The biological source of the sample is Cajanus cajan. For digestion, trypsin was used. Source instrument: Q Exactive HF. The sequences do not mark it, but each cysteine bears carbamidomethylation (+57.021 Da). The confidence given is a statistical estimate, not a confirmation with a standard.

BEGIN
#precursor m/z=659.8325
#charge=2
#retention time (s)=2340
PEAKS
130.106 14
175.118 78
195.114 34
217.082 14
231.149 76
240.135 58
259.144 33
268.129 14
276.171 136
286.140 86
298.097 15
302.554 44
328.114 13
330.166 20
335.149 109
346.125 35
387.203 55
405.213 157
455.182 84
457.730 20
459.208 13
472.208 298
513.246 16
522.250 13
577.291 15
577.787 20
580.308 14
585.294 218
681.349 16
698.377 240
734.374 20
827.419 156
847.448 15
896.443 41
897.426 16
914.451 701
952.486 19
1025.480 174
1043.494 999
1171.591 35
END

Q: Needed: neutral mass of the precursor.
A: That works out to 1317.650 Da: (m/z − 1.00728) × 2.

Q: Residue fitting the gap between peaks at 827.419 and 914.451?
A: The residue matching the gap of 87.032 is serine (S), residue mass 87.032.

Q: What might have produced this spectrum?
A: FKESELIHCR, very high

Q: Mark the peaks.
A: y8+ (1043.494); y7+ (914.451); y3+ (472.208); y5+ (698.377); y4+ (585.294); y8-H2O+ (1025.480); b3+ (405.213); y6+ (827.419); b2+ (276.171); y2+ (335.149); y3-NH3+ (455.182); y1+ (175.118); b3-H2O+ (387.203); y7-H2O+ (896.443); int(ESE) (346.125); y9+ (1171.591); b2-NH3+ (259.144); int(SEL) (330.166); b6+ (734.374); y9-NH3++ (577.787); y7++ (457.730); y5-NH3+ (681.349); y7-NH3+ (897.426); y8-H2O++ (513.246); y9-H2O++ (577.291); b7+ (847.448); int(HC) (298.097); int(ES) (217.082); y8++ (522.250); int(ESE-H2O) (328.114); int(ESEL) (459.208)

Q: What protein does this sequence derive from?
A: Chlorophyll a-b binding protein, chloroplastic (KK1_011501, A0A151TDY2), residues 83 to 92.

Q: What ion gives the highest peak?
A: m/z 1043.494: y8+, the last 8 residues (ESELIHCR), charge 1+.

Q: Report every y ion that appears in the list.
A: y1, y2, y3, y4, y5, y6, y7, y8 and y9.